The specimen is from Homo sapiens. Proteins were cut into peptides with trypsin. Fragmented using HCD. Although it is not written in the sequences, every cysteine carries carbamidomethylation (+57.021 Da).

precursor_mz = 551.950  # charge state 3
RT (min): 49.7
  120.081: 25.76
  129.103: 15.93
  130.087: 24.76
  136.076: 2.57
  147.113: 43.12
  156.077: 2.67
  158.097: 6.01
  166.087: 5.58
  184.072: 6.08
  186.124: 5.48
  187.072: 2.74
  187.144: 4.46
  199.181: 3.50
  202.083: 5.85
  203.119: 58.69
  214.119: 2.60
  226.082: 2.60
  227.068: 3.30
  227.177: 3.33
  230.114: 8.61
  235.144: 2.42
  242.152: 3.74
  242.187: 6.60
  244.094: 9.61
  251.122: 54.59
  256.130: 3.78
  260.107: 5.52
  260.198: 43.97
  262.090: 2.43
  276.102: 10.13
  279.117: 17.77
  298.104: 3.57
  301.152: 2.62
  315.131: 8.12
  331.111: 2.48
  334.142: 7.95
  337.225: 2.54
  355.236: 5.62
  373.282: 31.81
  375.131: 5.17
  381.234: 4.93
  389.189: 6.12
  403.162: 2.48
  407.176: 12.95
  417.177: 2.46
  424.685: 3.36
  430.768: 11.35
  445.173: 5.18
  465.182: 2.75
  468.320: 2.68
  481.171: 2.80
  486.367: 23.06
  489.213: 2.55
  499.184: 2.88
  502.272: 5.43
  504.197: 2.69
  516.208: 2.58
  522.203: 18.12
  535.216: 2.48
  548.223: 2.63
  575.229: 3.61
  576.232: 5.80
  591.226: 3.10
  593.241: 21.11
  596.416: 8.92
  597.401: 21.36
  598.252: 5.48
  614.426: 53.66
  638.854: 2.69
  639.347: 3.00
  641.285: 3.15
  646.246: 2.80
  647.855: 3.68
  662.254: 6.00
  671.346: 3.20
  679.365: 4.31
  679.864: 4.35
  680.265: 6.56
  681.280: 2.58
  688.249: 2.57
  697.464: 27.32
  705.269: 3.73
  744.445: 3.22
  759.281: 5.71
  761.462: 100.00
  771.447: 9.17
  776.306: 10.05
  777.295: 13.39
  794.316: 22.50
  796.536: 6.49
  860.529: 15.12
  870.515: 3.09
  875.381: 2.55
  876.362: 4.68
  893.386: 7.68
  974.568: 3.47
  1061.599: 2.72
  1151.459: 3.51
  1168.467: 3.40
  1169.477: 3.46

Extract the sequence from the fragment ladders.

Neutral precursor mass: 1652.828 Da, from m/z 551.950 at charge 3+.

The y ladder begins at 19.018 (water plus a proton) and is read from the C-terminus:
y1 147.113: +128.095 = K
y2 260.198: +113.085 = L/I
y3 373.282: +113.084 = L/I
y4 486.367: +113.085 = L/I
y5 614.426: +128.059 = Q
y6 761.462: +147.036 = M(+15.99)
y7 860.529: +99.067 = V
y8 974.568: +114.039 = N
y9 1061.599: +87.031 = S
Interval from the last y ion to the full peptide (MH+): 592.24 = a gap, not read here

b series read N-terminus first; origin at a proton (1.007):
b2 279.117: +278.110 = possibly D + Y, or F + M (order not shown)
b3 407.176: +128.059 = Q
b4 522.203: +115.027 = D
b5 593.241: +71.038 = A
b7 794.316: +201.075 = possibly N + S (order not shown)
b8 893.386: +99.070 = V

Combined: [278.110 Da]QDASNVM[Oxidation]QLLLK. These steps give only the mass of each gap. L = Leu or Ile.

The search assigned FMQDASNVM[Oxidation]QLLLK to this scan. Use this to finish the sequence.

The gap of 278.110 is FM, calculated 278.109.
Peptide mass: 1652.827 Da (calculated).

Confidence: 99%
Labelled peaks: 761.462 (y6+), 251.122 (a2+), 614.426 (y5+), 260.198 (y2+), 147.113 (y1+), 373.282 (y3+), 697.464 (y6-CH4SO+), 120.081 (Imm-F), 130.087 (y1-NH3+), 486.367 (y4+), 794.316 (b7+), 597.401 (y5-NH3+), 593.241 (b5+), 522.203 (b4+), 279.117 (b2+), 129.103 (y1-H2O+), 860.529 (y7+), 777.295 (b7-NH3+), 407.176 (b3+), 430.768 (y7++), 276.102 (int(M[Oxidation]Q)), 776.306 (b7-H2O+), 244.094 (int(QD)), 315.131 (int(QDA)), 893.386 (b8+), 242.187 (y2-H2O+), 796.536 (y7-CH4SO+), 389.189 (int(M[Oxidation]QL)), 184.072 (int(SN-H2O)), 202.083 (int(SN)), 355.236 (int(QLL)), 260.107 (int(MQ)), 186.124 (int(NV-CO)), 502.272 (int(M[Oxidation]QLL)), 381.234 (y6++), 876.362 (b8-NH3+), 187.144 (y3++), 679.864 (y12-H2O++ isotope), 679.365 (y12-H2O++), 242.152 (int(QL)), 575.229 (b5-H2O+), 1151.459 (b10-NH3+), 199.181 (int(LL-CO)), 974.568 (y8+), 227.177 (int(LL)), 187.072 (int(DA)), 1061.599 (y9+), 504.197 (b4-H2O+), 468.320 (int(QLLL)), 301.152 (int(SNV)), 214.119 (int(NV)), 875.381 (b8-H2O+), 489.213 (int(NVM[Oxidation]Q))